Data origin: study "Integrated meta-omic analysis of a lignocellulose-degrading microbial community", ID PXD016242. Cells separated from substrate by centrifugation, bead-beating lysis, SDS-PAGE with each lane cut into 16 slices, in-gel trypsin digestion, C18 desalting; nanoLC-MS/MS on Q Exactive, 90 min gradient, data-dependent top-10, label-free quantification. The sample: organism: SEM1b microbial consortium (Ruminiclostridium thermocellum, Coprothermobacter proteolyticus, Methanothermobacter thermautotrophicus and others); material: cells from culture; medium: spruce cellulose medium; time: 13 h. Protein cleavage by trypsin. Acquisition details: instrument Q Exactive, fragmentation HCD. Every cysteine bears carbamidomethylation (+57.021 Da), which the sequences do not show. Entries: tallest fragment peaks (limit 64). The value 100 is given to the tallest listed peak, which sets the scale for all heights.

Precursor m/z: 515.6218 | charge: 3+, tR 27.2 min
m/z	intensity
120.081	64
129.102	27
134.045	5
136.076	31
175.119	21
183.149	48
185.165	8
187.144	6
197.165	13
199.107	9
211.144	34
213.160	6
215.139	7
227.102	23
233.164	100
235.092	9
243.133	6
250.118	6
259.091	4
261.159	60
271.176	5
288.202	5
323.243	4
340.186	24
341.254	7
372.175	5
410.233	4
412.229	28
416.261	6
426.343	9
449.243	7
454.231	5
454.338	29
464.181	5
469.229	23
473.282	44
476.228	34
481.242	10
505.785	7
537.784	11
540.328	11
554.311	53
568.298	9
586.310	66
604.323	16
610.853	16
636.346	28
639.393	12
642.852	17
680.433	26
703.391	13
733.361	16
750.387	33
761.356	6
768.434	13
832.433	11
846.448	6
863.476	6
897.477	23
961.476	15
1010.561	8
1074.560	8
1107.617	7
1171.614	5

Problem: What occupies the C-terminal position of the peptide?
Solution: Arginine (R)

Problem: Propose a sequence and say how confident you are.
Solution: IFLPLEEVKPGM(+15.99)R, 99%

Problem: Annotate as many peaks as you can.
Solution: 120.081 imm F, 175.119 y(1), 233.164 a(2), 261.159 b(2), 340.186 internal-PLE, 372.175 internal-LEE, 412.229 y(4)-CH4SO, 449.243 y(8)-CH4SO²⁺, 469.229 internal-PLEE, 476.228 y(4), 481.242 y(8)²⁺, 505.785 y(9)-CH4SO²⁺, 537.784 y(9)²⁺, 540.328 y(5)-CH4SO, 554.311 y(10)-CH4SO²⁺, 568.298 internal-PLEEV, 586.310 y(10)²⁺, 604.323 y(5), 610.853 y(11)-CH4SO²⁺, 639.393 y(6)-CH4SO, 642.852 y(11)²⁺, 703.391 y(6), 768.434 y(7)-CH4SO, 832.433 y(7), 897.477 y(8)-CH4SO, 961.476 y(8), 1010.561 y(9)-CH4SO, 1074.560 y(9), 1107.617 y(10)-CH4SO, 1171.614 y(10)
Probable co-eluting peptide: KIVIPEINYGQLR, 3+, precursor 514.97. Ions: 288.202 y(2), 341.254 b(3), 416.261 y(3), 454.338 b(4), 473.282 y(4), 636.346 y(5), 680.433 b(6), 750.387 y(6), 863.476 y(7)